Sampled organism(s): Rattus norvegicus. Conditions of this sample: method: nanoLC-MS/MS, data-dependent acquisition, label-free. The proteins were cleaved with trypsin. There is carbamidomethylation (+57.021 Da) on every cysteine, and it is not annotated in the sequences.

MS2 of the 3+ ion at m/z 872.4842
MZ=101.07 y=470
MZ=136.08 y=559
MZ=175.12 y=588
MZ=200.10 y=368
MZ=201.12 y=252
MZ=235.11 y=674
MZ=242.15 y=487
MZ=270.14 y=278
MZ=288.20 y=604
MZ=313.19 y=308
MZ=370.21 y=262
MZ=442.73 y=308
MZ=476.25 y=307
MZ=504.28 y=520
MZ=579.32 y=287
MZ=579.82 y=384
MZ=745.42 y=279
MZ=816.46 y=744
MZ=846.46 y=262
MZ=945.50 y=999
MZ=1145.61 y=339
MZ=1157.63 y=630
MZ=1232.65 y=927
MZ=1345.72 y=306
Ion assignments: y(1) +R = 175.12 | y(2) +L = 288.20 | y(4) +SE = 504.28 | y(6) +QL = 745.42 | y(7) +A = 816.46 | y(8) +E = 945.50 | y(10) +SI = 1145.61 | y(11) +S = 1232.65 | y(12) +I = 1345.72 | b(2) +YA = 235.11 | b(4) +LQ = 476.25 | b(10) = 1157.63 | internal-QA = 200.10 | internal-IS = 201.12 | internal-LQ = 242.15 | internal-ALQ = 313.19 | internal-QLQ = 370.21 | Q immonium = 101.07 | Y immonium = 136.08
Rank 1: YALQLQQIQALISSIEAQLSELR, probability 99%
Monoisotopic mass: 2614.4330 Da; Precursor mass error: -0.9 ppm; Backbone bonds with an ion: 12 of 22; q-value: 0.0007; From protein: Keratin, type I cytoskeletal 13 (Krt13, Q6IFV4); Measured neutral mass: 2614.431 Da